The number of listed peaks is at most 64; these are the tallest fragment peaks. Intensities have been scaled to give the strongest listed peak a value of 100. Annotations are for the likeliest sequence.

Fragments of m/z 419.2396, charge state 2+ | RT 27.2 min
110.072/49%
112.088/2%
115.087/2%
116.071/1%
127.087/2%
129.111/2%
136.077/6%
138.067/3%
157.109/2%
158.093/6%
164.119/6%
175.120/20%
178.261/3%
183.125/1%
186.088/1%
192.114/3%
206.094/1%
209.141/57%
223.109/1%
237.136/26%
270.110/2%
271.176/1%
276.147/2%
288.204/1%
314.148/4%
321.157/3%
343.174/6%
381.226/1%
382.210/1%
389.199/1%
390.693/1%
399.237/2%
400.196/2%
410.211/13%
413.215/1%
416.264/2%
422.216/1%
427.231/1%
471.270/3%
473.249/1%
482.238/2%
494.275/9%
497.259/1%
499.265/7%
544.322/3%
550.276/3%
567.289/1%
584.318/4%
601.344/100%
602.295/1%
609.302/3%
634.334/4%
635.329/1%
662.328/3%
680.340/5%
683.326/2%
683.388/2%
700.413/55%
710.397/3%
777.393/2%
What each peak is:
* 601.344 = y5
* 209.141 = a2
* 700.413 = y6
* 110.072 = imm(H)
* 237.136 = b2
* 175.120 = y1
* 158.093 = y1-NH3
* 314.148 = internal GQQ
* 584.318 = y5-NH3
* 550.276 = b5
* 544.322 = y4
* 276.147 = b3-H2O
* 112.088 = imm(R-NH3)
* 399.237 = y3-NH3
* 416.264 = y3
* 157.109 = y1-H2O
* 683.388 = y6-NH3
* 288.204 = y2
* 271.176 = y2-NH3
* 413.215 = internal VGQQ
* 186.088 = internal GQ
* 422.216 = b4
* 427.231 = internal GQQI
Candidate sequences: {"HVGQQIR": "99%"}
Share of listed intensity explained: 75%
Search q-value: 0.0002
Precursor neutral mass: 836.465 Da

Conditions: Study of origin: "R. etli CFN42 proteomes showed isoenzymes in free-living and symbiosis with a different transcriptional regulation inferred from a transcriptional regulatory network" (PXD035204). The sample was prepared from Rhizobium etli CFN 42. Conditions of this sample: strain: CFN42; material: bacteroids from root nodules; setting: symbiosis with Phaseolus vulgaris; time: 18 days post-inoculation. Proteolysis: trypsin. Note that the data were acquired on LTQ with HCD fragmentation.